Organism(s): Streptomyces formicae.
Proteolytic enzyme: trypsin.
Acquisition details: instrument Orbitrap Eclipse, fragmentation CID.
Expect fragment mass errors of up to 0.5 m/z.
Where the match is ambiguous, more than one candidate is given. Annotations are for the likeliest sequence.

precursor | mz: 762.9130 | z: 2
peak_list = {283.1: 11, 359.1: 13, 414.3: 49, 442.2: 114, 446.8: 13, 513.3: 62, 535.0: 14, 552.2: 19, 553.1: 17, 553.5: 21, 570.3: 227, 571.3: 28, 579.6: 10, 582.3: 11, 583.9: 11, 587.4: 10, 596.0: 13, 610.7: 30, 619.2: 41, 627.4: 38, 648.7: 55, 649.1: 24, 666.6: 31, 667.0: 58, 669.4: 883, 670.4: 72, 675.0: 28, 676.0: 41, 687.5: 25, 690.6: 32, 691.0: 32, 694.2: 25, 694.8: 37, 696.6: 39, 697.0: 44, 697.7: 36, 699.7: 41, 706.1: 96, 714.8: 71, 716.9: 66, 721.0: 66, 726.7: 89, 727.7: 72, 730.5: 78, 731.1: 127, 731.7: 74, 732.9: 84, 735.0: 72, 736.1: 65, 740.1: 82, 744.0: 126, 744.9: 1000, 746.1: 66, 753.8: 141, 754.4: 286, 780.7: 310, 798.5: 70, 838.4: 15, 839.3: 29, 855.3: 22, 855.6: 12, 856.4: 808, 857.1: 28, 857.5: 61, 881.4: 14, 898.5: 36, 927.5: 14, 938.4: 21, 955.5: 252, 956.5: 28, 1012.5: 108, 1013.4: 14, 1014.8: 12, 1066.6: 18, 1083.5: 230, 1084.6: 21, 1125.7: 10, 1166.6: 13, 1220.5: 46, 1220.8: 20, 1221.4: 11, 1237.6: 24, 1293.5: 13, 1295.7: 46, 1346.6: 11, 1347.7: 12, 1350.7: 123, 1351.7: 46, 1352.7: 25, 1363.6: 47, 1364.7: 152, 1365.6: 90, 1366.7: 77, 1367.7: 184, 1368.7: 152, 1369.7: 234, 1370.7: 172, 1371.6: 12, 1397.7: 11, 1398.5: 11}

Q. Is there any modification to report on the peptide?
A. Yes. To be listed: a TMTpro tag on the N-terminus.

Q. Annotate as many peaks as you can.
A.
- 570.3: y5
- 669.4: y6
- 898.5: y8
- 1012.5: y9
- 1083.5: y10
- 442.2: b1
- 513.3: b2
- 627.4: b3
- 856.4: b5
- 955.5: b6
- 1166.6: b8
- 1237.6: b9
- 1350.7: b10
- 839.3: b5-17
- 938.4: b6-17
- 1220.5: b9-17
- 414.3: a1
- 753.8: prec-18^2+
- 571.3: y5 M+1
- 670.4: y6 M+1
- 956.5: b6 M+1
- 1013.4: y9 M+1
- 1084.6: y10 M+1
- 1351.7: b10 M+1

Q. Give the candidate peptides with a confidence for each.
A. [TMTpro]-HANNDVPNAIR
Reliability: 99%

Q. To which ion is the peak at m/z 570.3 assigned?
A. The ion y5 accounts for m/z 570.3: the last 5 residues (PNAIR), charge 1+.

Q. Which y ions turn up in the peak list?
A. y5, y6, y8, y9 and y10.

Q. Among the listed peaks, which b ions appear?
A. b1, b2, b3, b5, b6, b8, b9 and b10.

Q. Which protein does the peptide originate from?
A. Circadian input-output histidine kinase CikA (KY5_5876, A0A291QHD3), residues 1507 to 1517.